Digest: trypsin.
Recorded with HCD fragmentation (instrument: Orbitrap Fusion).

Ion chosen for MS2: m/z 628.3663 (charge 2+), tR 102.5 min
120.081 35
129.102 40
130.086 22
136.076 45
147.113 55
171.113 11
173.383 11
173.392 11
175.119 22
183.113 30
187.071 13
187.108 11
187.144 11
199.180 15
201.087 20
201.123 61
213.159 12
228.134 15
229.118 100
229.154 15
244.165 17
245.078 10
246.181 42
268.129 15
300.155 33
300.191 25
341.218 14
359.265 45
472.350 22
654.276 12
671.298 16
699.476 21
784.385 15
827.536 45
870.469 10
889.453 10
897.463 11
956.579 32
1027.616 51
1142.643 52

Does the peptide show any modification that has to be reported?
Negative.

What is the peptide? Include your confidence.
IDVDNNLILVK
Confidence in the match: 99%
Close rivals: n/a

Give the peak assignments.
229.118 = b2; 201.123 = a2; 147.113 = y1; 1142.643 = y10; 1027.616 = y9; 359.265 = y3; 246.181 = y2; 129.102 = y1-H2O; 300.191 = a3; 472.350 = y4; 130.086 = y1-NH3; 699.476 = y6; 671.298 = b6; 228.134 = int(NL); 229.154 = y2-NH3; 784.385 = b7; 341.218 = int(NLI); 654.276 = b6-NH3; 213.159 = int(LV); 897.463 = b8

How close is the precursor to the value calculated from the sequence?
The deviation from the calculated m/z of 628.3665 is -0.2 ppm.